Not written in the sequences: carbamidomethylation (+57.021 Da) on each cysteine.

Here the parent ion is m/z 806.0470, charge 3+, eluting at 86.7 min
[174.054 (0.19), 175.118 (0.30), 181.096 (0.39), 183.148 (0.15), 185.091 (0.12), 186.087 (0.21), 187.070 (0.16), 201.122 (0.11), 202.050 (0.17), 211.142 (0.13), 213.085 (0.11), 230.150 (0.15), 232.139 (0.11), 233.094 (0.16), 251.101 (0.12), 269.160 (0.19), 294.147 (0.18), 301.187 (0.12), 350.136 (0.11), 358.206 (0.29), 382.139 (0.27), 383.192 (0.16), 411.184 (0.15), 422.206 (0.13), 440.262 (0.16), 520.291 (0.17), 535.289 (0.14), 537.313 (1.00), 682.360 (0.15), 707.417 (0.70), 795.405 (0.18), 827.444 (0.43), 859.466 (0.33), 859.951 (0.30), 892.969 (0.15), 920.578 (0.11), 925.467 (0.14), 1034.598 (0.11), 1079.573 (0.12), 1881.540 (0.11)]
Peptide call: ADYWM(+15.99)PLRPESDGSLFLGAM(+15.99)K (fairly confident)
Modifications: oxidation on M5 and oxidation on M20; Molecular formula: C108H162N26O33S2; Share of listed intensity explained: 17%; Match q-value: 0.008; Stretches of unproven order: A1-D2, W4-L15, G18-A19, M20-K21
Assigned peaks: 187.07 b2, 230.15 y2-CH4SO, 294.15 y2, 301.19 y3-CH4SO, 350.14 b3, 358.21 y4-CH4SO, 422.21 y4, 535.29 y5, 682.36 y6

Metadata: The sample under study is from Nitrospira moscoviensis. Sample conditions: run type: fraction series; strain: M-1; genome: NZ_CP011801.1; material: cells; medium: NOB mineral salts medium with nitrite; setting: membrane bioreactor, steady state; extract: soluble protein fraction, high pH reversed-phase fractionated; fraction: high pH fraction 6. Digest: trypsin. The instrument used was Q Exactive.